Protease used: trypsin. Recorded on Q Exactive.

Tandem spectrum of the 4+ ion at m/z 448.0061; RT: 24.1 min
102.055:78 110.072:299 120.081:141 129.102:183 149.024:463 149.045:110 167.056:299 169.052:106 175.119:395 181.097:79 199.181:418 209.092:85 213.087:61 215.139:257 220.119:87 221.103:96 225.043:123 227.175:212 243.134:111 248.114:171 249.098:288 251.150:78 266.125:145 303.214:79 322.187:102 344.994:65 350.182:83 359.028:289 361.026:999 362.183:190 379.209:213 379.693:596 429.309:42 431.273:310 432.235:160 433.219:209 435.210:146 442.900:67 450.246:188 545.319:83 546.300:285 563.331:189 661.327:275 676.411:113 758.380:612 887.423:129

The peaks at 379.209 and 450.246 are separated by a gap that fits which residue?
The peaks are 71.037 apart, matching alanine (A) with residue mass 71.037.

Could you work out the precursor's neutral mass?
It is 1787.995 Da, since (m/z − 1.00728) × 4 gives that value.

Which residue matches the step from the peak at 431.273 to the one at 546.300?
The distance between the peaks is 115.027, which fits the residue mass of aspartate (D), 115.027.

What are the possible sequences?
QHLALLLLEPDDQKR
Reliability: 99%

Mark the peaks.
y6: 758.380
y6^2+: 379.693
internal LL-CO: 199.181
y1: 175.119
y3: 431.273
imm H: 110.072
b2-NH3: 249.098
y4: 546.300
y5: 661.327
internal LE-CO: 215.139
b3: 379.209
internal LL: 227.175
b4-NH3: 433.219
b3-NH3: 362.183
b5: 563.331
b4: 450.246
b2-H2O: 248.114
b4-H2O: 432.235
y7-H2O^2+: 435.210
b2: 266.125
y7: 887.423
b6: 676.411
internal LE: 243.134
internal HLA: 322.187
b5-H2O: 545.319
y2: 303.214
imm E: 102.055
internal HL: 251.150
internal PD: 213.087

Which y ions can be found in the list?
y1, y2, y3, y4, y5, y6 and y7.

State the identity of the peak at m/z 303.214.
The ion y2 accounts for m/z 303.214: the last 2 residues (KR), charge 1+.

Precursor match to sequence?
The calculated value is m/z 448.0046, and the resulting error is +3.3 ppm.